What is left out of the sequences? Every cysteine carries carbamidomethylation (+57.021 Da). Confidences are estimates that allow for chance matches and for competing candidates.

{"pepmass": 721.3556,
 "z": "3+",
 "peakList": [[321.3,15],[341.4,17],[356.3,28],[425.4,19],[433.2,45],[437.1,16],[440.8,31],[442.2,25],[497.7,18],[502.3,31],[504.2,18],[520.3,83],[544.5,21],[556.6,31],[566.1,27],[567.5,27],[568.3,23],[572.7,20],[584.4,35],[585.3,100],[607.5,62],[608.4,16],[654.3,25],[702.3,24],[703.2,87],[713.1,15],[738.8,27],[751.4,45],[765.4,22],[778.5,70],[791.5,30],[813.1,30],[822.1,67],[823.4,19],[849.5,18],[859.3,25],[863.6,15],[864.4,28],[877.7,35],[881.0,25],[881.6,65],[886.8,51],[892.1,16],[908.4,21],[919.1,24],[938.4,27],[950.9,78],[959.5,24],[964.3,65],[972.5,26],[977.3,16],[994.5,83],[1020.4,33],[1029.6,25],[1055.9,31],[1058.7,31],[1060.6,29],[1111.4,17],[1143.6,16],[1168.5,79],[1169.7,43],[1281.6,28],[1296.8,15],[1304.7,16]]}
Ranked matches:
1. NLQDIIAILGM(ox)DELSEEDK (confidence 99%)
Mods: oxidation on M11 | Elemental formula: C91H152N22O36S | Observed mass: 2161.045 Da
Fragment annotation:
- b3, 356.3
- y7++, 425.4
- b9++, 497.7
- y4, 520.3
- y9++, 556.6
- b5, 584.4
- y5, 607.5
- y5 isotope, 608.4
- y6-H2O, 702.3
- b13-H2O++, 713.1
- b7-NH3, 751.4
- b14++, 778.5
- b15-H2O++, 813.1
- b15++, 822.1
- y7, 849.5
- b8-H2O, 863.6
- b16-H2O++, 877.7
- b8, 881.6
- b16++, 886.8
- b17++, 950.9
- y8, 964.3
- y9, 1111.4
- y10, 1168.5
- y10 isotope, 1169.7
- y11, 1281.6

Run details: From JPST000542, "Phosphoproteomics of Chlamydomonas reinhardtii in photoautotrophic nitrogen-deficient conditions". Phosphopeptide-enriched digests of Chlamydomonas cells analysed by LC-MS/MS on an LTQ Orbitrap. Sample conditions: organism: Chlamydomonas reinhardtii; material: cells; medium: photoautotrophic, nitrogen-deficient, air with 5% CO2. Protease: trypsin. The mass spectrometer used for acquisition was LTQ Orbitrap. Low-resolution MS/MS; allow 0.5 m/z on fragment masses.